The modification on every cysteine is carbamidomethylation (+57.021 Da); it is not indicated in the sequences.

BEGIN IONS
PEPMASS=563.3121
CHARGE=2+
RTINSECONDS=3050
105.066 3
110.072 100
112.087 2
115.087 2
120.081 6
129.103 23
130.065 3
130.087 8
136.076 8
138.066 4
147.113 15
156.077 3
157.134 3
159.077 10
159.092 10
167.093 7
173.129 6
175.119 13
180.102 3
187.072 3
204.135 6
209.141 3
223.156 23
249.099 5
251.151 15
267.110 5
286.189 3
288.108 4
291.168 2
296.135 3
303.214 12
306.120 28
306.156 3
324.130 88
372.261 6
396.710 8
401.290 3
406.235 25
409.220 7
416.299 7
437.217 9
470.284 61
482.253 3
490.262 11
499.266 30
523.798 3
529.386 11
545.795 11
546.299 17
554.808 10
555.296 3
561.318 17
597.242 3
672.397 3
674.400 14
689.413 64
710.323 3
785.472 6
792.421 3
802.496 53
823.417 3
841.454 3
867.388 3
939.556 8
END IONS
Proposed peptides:
1) GEHICLIRK (prob. 0.99)
PTMs: only the fixed ones | Molecular formula: C48H84N16O13S | Theoretical neutral mass: 1124.6124 Da | Precursor mass error: -2.5 ppm | Share of listed intensity explained: 72% | Bond coverage: 7 of 8 | Species: Homo sapiens | Observed mass: 1124.610 Da | Order not shown by the fragments: G1-E2
Peaks accounted for:
- immonium H, 110.07
- immonium R-NH3, 112.09
- y(1)-H2O+, 129.10
- y(1)-NH3+, 130.09
- y(1)+, 147.11
- a(2)+, 159.08
- b(2)+, 187.07
- HI-CO internal, 223.16
- EH-H2O internal, 249.10
- HI internal, 251.15
- EH internal, 267.11
- y(2)-NH3+, 286.19
- a(3)+, 296.14
- y(2)+, 303.21
- b(3)-H2O+, 306.12
- b(3)+, 324.13
- a(4)+, 409.22
- y(3)+, 416.30
- b(4)+, 437.22
- y(7)++, 470.28
- b(8)++, 490.26
- y(4)+, 529.39
- parent-NH3++, 554.81
- b(5)+, 597.24
- y(5)+, 689.41
- b(6)+, 710.32
- y(6)-NH3+, 785.47
- y(6)+, 802.50
- b(7)+, 823.42
- y(7)+, 939.56

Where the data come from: Biological source: Homo sapiens. Sample conditions: material: cells; extract: HLA class I bound peptides (immunoprecipitation); fraction: SCX fraction 3. Spectra were acquired by HCD fragmentation.